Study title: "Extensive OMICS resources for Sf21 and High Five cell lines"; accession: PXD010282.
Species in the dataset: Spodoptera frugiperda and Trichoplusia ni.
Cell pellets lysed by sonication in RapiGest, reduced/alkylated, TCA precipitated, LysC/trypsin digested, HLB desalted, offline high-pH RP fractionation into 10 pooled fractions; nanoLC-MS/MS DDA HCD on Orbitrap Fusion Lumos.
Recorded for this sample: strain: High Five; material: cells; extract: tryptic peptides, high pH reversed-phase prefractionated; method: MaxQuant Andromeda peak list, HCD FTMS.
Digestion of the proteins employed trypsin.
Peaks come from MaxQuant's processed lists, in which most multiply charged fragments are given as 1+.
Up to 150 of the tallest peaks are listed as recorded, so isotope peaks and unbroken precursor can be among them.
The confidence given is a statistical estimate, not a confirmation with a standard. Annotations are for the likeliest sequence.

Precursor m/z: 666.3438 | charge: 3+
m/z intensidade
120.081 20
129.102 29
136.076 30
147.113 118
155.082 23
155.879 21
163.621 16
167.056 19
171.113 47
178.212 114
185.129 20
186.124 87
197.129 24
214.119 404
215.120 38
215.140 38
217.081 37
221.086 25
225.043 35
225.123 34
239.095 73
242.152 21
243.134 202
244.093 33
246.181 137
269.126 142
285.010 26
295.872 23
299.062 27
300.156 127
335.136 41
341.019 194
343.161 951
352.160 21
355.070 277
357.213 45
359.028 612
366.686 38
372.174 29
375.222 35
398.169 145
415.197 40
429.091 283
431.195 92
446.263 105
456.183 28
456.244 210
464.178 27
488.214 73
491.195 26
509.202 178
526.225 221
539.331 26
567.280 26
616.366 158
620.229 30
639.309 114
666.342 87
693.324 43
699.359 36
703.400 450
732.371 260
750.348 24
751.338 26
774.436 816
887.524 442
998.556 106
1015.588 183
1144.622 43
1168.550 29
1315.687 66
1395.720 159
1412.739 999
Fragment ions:
  147.11 y1
  246.18 y2
  375.22 y3
  446.26 y4
  616.37 y6
  703.40 y7
  774.44 y8
  887.52 y9
  1015.59 y10
  1144.62 y11
  1315.69 y13
  1412.74 y14
  214.12 b2
  343.16 b3
  456.24 b4
  129.10 y1-H2O
  357.21 y3-H2O
  998.56 y10-NH3
  1395.72 y14-NH3
  567.28 b5-H2O
  186.12 a2
  666.34 prec+++
  155.08 internal PG
  171.11 internal GL
  185.13 internal LA
  215.14 internal LE-CO
  225.12 internal LE-H2O
  242.15 internal QL
  243.13 internal LE
  244.09 internal NE
  269.13 internal PGN
  300.16 internal AEV
  372.17 internal ELE
  398.17 internal EPGN
  526.23 internal PGNEQ
  639.31 internal PGNEQL
  215.12 b2 isotope
Top hit: (+43.01)-GLELEPGNEQLASGLAEVK (strong, 85%)
Molecular formula: C85H141N23O32 | Theoretical neutral mass: 1996.0113 Da | Matched intensity: 70% | Bond coverage: 15 of 18 | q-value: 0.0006 | Protein: Stress-induced-phosphoprotein 1 (LOC113497453, A0A7E5VWU5) | Residues: 98-116 | Protein's organism: Trichoplusia ni